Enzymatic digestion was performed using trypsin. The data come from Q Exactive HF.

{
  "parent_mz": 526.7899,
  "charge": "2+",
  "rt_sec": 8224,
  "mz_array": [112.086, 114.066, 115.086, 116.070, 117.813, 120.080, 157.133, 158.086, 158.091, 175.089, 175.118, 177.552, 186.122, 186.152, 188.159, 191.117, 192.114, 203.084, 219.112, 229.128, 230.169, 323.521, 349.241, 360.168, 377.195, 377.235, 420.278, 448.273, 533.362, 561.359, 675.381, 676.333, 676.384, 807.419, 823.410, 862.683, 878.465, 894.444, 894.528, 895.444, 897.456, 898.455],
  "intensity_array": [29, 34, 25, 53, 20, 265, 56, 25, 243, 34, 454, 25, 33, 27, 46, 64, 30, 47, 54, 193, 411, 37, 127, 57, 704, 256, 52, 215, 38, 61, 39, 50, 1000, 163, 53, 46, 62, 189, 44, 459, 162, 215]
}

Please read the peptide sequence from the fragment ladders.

Precursor neutral mass is 1051.565 Da (m/z 526.7899, charge state 2+).

y-ion series, C-terminus onward, starting at 19.018 (water plus a proton):
y1 175.118: +156.100 = R
y3 377.195: +202.077 = a mass that would fit A + M, or D + S, or T + T
y ion 676.333: +299.138 = a gap that this step does not resolve
Intact peptide (MH+) less the final y ion: 376.24 = F with the terminal +229.16

Take a proton (1.007) as the start and read the b series from the N-terminus:
b1 377.235: +376.228 = F with the terminal +229.16
b2 448.273: +71.038 = A
b3 561.359: +113.086 = L/I
b4 676.384: +115.025 = D
b5 807.419: +131.035 = M
b6 878.465: +71.046 = A
Last b ion to whole peptide (MH+, less water): 156.10 = R

Sequence matched: [TMT6plex]-FALDMAR (theoretical mass 1051.569 Da). The ladders do not distinguish L from I.

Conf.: almost certain
Peak annotations: immonium R-17 112.086; immonium F 120.080; y1-17 158.091; internal-MA-28 175.089; y1 175.118; internal-MA 203.084; y2-17 229.128; intact tag 230.169; a1 349.241; y3-17 360.168; y3 377.195; b1 377.235; a2 420.278; b2 448.273; a3 533.362; b3 561.359; y6 676.333; b4 676.384; b5 807.419; b6 878.465